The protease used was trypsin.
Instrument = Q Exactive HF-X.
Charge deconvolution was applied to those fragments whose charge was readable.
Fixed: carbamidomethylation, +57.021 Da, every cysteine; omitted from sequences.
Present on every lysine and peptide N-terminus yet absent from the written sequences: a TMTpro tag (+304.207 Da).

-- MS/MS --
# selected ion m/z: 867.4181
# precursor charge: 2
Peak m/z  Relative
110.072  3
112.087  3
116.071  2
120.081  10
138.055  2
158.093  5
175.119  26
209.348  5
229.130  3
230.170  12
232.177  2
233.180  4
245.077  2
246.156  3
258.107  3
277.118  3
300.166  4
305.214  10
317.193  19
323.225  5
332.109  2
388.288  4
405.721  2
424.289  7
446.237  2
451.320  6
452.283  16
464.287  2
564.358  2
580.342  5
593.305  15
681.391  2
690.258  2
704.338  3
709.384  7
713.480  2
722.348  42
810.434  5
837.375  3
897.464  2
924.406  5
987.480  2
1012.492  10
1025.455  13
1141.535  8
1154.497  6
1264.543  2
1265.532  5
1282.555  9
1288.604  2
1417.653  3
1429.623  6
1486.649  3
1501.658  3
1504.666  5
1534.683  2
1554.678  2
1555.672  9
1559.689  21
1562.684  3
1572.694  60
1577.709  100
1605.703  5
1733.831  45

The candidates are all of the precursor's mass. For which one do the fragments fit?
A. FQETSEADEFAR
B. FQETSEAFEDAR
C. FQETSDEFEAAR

Answer C: FQETSDEFEAAR.

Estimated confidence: 99%
Interpreted peaks: Imm-R-NH3 (112.087) | Imm-F (120.081) | y1-NH3 (158.093) | y1 (175.119) | y2-NH3 (229.130) | internal DE (245.077) | y2 (246.156) | internal QE (258.107) | internal EF (277.118) | y3-NH3 (300.166) | whole tag (305.214) | y3 (317.193) | internal SDE (332.109) | a1 (424.289) | y4 (446.237) | b1 (452.283) | b2 (580.342) | y5 (593.305) | a3 (681.391) | y6-H2O (704.338) | b3 (709.384) | y6 (722.348) | b4 (810.434) | y7 (837.375) | b5 (897.464) | y8 (924.406) | b6 (1012.492) | y9 (1025.455) | b7 (1141.535) | y10 (1154.497) | y11-H2O (1264.543) | y11-NH3 (1265.532) | y11 (1282.555) | b8 (1288.604) | b9 (1417.653) | precursor (1733.831)